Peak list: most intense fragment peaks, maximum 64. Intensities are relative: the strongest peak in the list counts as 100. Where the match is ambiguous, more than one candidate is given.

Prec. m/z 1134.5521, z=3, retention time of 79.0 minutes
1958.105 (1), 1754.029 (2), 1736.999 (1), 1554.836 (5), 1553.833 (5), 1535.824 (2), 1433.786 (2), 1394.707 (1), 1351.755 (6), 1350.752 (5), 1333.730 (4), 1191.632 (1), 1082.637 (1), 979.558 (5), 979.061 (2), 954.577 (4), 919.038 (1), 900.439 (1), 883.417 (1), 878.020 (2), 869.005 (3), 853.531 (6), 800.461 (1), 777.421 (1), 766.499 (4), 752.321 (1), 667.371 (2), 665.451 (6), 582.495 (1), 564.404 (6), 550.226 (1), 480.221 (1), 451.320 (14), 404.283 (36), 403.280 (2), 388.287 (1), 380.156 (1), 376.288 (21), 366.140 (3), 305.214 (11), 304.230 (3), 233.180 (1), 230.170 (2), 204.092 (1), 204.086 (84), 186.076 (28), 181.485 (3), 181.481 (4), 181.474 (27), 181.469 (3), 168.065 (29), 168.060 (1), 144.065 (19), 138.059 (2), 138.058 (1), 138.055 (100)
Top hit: (tmtpro)-VPGNQTSTTLK(tmtpro) carrying about 1648 Da of N-glycan of unsettled composition
ID confidence: 0.90
Fragment annotation:
138.055 ox HexNAc fragment
144.065 ox HexNAc fragment
168.065 ox HexNAc-2H2O
186.076 ox HexNAc-H2O
204.086 ox HexNAc
305.214 whole tag
366.140 ox HexHexNAc
376.288 a_1
404.283 b_1
451.320 y_1
564.404 y_2
665.451 y_3
667.371 y_10-NH3^2
766.499 y_4
800.461 b_5
853.531 y_5
954.577 y_6
979.061 Y1^2
979.558 Y1^2 isotope
1082.637 y_7
1333.730 y_10-NH3
1350.752 y_10
1351.755 y_10 isotope
1754.029 Y0

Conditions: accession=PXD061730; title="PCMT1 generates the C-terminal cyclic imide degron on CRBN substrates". The study covers Homo sapiens and Mus musculus. Sample conditions: run type: fraction series; material: hippocampus; tmt channels: wild type and Crbn knockout mice (4 each); fraction: 10. The digesting enzyme was trypsin. Peptides were fragmented with HCD and the spectra were recorded on Orbitrap Eclipse.